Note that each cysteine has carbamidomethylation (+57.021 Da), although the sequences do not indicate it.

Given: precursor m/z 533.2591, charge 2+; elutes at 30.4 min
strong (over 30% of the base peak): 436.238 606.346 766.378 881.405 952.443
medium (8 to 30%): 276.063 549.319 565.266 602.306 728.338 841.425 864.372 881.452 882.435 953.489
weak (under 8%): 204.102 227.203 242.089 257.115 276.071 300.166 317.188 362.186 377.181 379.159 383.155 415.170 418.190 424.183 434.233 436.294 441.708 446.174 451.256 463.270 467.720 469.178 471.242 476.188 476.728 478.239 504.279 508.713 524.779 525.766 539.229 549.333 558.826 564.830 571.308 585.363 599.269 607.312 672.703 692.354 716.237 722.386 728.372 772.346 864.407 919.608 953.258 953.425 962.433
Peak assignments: int DC at 276.07 | y(3)-NH3 at 362.19 | y(4) at 436.24 | int DCGI at 446.17 | y(9)-H2O++ at 467.72 | y(9)++ at 476.73 | y(5) at 549.32 | y(6) at 606.35 | y(7) at 766.38 | y(8)-NH3 at 864.37 | y(8) at 881.41 | y(9) at 952.44
Putative IDs:
  LADCGIGFGR | 99%
Modifications: only the fixed ones
Calculated monoisotopic mass: 1064.5073 Da
Share of listed intensity explained: 59%
Observed mass: 1064.504 Da
Order taken from the database: G7-R10

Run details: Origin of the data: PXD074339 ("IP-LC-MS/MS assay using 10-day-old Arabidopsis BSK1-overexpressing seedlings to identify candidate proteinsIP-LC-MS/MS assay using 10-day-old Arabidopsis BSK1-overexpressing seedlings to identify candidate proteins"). In terms of species, the sample is from Arabidopsis thaliana. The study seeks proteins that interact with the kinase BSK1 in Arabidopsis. The sample: material: seedlings; time: 10 days; extract: anti-GFP immunoprecipitation. The proteins had been digested by trypsin. Fragmentation: CID; instrument: timsTOF Pro.